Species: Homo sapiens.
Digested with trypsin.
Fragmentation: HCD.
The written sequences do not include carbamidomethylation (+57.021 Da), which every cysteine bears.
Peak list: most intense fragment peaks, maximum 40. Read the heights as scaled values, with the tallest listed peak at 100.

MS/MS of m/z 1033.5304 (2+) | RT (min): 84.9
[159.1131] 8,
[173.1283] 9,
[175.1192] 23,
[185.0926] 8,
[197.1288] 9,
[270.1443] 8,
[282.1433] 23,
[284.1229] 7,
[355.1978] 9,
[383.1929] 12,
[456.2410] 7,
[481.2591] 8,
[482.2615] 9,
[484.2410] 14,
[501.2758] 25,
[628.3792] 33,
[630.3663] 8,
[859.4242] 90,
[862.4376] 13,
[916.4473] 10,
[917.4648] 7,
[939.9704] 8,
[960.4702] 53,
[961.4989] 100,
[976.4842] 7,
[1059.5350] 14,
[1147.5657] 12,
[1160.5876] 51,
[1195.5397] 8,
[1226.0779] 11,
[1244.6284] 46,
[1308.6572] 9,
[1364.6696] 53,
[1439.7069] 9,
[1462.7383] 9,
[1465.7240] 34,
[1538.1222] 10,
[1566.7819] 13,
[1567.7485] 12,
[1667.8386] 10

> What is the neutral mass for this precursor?
Subtract 1.00728 from the m/z and multiply the result by 2: 2065.046 Da.

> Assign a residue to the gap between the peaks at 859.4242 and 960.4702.
Measured gap 101.0460 versus residue mass 101.0477: a match to threonine (T).

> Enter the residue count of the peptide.
Residues: 21.

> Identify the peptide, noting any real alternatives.
VPTTTTTGFTVTPSSSPGTAR
Estimated probability: 0.90

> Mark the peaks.
| m/z | ion |
|---|---|
| 175.1192 | y(1) |
| 185.0926 | internal PS |
| 197.1288 | b(2) |
| 482.2615 | b(5)-H2O |
| 501.2758 | y(5) |
| 859.4242 | y(9) |
| 960.4702 | y(10) |
| 1059.5350 | y(11) |
| 1160.5876 | y(12) |
| 1364.6696 | y(14) |
| 1465.7240 | y(15) |
| 1566.7819 | y(16) |
| 1667.8386 | y(17) |

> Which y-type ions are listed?
y1, y5, y9, y10, y11, y12, y14, y15, y16 and y17.

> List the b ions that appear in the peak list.
b2.

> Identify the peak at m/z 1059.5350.
The peak at m/z 1059.5350 is assigned to y(11), which represents the last 11 residues (VTPSSSPGTAR), charge 1+.

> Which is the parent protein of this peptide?
Mucin-5B (MUC5B, Q9HC84), residues 3865 to 3885.